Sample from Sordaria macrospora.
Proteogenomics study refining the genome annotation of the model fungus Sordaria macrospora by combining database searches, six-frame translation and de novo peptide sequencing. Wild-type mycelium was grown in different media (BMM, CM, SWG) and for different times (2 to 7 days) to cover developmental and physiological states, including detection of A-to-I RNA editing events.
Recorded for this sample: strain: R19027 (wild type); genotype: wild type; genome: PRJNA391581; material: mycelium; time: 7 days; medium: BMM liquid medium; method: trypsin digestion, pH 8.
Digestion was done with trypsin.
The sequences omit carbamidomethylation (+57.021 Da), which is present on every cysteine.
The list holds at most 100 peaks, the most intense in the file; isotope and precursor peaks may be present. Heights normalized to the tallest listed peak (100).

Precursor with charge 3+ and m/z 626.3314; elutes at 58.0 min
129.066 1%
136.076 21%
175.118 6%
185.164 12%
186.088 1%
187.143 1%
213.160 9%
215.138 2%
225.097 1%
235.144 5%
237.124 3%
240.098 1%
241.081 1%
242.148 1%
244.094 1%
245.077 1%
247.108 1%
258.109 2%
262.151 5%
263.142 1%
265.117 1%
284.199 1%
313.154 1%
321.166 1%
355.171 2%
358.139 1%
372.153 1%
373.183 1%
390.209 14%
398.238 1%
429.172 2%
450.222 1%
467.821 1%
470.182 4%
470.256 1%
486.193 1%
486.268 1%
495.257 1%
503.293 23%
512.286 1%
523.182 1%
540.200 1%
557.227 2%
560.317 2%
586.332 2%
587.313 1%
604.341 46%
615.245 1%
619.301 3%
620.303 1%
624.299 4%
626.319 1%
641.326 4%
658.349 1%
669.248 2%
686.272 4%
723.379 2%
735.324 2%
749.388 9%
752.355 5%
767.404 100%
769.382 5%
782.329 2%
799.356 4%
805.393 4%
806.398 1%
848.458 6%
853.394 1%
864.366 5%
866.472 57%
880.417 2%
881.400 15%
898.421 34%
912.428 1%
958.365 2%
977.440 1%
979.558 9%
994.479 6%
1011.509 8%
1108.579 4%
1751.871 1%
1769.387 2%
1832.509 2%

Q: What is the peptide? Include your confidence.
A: VLANNEQEIVYTLQSR (prob. 0.99)

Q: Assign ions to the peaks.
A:
136.076 immonium Y
175.118 y1
185.164 a2
186.088 internal AN
187.143 internal TL-CO
213.160 b2
215.138 internal TL
237.124 internal YT-CO
240.098 internal EQ-H2O
242.148 internal LQ
244.094 internal NE
247.108 internal YT-H2O
258.109 internal EQ
262.151 y2
265.117 internal YT
284.199 b3
372.153 internal NEQ
373.183 y3-NH3
390.209 y3
398.238 b4
429.172 internal ANNE
486.193 internal NNEQ
486.268 y4-NH3
495.257 b5-NH3
503.293 y4
512.286 b5
586.332 y5-H2O
587.313 y5-NH3
604.341 y5
624.299 b6-NH3
641.326 b6
749.388 y6-H2O
752.355 b7-NH3
767.404 y6
769.382 b7
848.458 y7-H2O
866.472 y7
880.417 b8-H2O
881.400 b8-NH3
898.421 b8
979.558 y8
994.479 b9-NH3
1011.509 b9

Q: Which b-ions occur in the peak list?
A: b2, b3, b4, b5, b6, b7, b8 and b9.

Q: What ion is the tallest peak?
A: m/z 767.404 is y6: the last 6 residues (YTLQSR), charge 1+.

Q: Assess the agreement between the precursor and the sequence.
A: The theoretical value, m/z 626.3303, yields a relative error of +1.8 ppm.

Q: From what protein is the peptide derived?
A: Uncharacterized protein (SMACR_02309, A0A8S8ZVT0), residues 366 to 381.